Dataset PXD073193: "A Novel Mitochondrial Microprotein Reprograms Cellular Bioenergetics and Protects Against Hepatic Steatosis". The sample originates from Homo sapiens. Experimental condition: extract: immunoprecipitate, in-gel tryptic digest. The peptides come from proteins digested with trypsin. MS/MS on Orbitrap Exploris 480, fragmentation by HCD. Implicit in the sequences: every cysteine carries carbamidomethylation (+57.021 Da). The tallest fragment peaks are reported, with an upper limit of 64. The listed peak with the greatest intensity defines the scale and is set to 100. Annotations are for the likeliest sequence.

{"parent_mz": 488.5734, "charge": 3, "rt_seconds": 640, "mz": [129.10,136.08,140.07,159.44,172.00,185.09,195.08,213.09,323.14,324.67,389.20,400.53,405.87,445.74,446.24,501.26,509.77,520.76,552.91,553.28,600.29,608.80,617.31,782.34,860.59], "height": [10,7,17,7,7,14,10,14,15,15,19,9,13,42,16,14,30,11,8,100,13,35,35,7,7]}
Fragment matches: y5(2+) at 324.67, y6(2+) +E at 389.20, y7(2+) +L at 445.74, y8(2+) +Q at 509.77, y9(2+) +S at 553.28, y10(2+) +Q at 617.31, y10-NH3(2+) at 608.80, b2-H2O at 213.09
Best match: ETQSQLETERSR, 99%
Monoisotopic mass: 1462.7012 Da
Explained intensity: 61%
Cleavages seen: 6 of 11
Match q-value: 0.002
Source protein: Desmoplakin (DSP, P15924)
Protein positions: 1923-1934
Order not fixed by the main ion series: E1-T2, T8-R12